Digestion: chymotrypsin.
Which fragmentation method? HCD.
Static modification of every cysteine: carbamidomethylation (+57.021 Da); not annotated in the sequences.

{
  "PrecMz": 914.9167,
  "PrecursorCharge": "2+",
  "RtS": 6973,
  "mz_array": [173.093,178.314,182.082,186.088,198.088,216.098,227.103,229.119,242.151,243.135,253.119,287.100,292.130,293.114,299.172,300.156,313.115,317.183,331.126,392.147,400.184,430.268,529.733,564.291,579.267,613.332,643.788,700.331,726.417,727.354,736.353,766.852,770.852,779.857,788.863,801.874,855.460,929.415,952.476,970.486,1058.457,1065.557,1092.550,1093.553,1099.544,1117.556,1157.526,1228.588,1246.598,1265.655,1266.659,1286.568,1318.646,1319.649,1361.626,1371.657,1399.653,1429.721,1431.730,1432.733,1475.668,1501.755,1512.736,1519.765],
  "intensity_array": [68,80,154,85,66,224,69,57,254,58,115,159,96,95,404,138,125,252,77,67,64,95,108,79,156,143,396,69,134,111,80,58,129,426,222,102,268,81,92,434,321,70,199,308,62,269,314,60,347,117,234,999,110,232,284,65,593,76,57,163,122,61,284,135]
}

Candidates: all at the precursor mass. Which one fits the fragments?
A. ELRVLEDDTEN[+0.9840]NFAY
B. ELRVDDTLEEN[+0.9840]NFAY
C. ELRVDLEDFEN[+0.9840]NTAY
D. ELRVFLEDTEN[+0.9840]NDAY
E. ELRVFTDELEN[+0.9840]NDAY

C, sequence ELRVDLEDFEN[+0.9840]NTAY.

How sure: 0.95
Fragment matches: 182.082 is y1; 243.135 is b2; 253.119 is y2; 313.115 is N[+0.9840]NT-H2O internal; 331.126 is N[+0.9840]NT internal; 392.147 is EDF internal; 613.332 is b5; 726.417 is b6; 779.857 is b13-H2O²⁺; 788.863 is b13²⁺; 855.460 is b7; 952.476 is b8-H2O; 970.486 is b8; 1099.544 is b9-H2O; 1117.556 is b9; 1228.588 is b10-H2O; 1246.598 is b10; 1361.626 is b11; 1475.668 is b12